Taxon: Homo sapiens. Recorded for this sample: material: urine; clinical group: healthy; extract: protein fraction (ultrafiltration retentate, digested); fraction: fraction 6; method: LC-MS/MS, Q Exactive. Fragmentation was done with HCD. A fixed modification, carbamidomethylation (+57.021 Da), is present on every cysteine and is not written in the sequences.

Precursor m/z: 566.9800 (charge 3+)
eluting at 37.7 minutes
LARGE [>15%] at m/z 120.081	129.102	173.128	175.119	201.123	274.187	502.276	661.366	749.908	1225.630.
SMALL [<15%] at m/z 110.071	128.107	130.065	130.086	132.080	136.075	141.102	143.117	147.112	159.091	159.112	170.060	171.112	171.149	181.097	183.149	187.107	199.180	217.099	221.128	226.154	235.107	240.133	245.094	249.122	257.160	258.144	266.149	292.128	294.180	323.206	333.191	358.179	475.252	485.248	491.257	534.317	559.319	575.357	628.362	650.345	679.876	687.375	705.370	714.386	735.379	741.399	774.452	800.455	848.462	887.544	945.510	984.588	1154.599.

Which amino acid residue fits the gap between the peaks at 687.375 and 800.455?
Difference 113.080, in line with leucine or isoleucine (L/I) (residue mass 113.084).

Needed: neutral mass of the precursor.
With 1.00728 as the proton mass, (m/z − 1.00728) × 3 = 1697.918 Da.

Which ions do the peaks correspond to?
143.117 internal VA-CO, 159.091 imm. W, 171.112 internal VA, 173.128 a2, 175.119 y1, 201.123 b2, 257.160 y2-NH3, 274.187 y2, 485.248 internal WLQG, 559.319 y5, 628.362 y10²⁺, 687.375 y6, 714.386 y12²⁺, 741.399 y13-NH3²⁺, 749.908 y13²⁺, 800.455 y7

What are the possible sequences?
TVAGDRLWLQGIDVR (0.99)

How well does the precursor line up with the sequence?
Error -1.8 ppm vs. calculated m/z 566.9810.

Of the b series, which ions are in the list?
b2.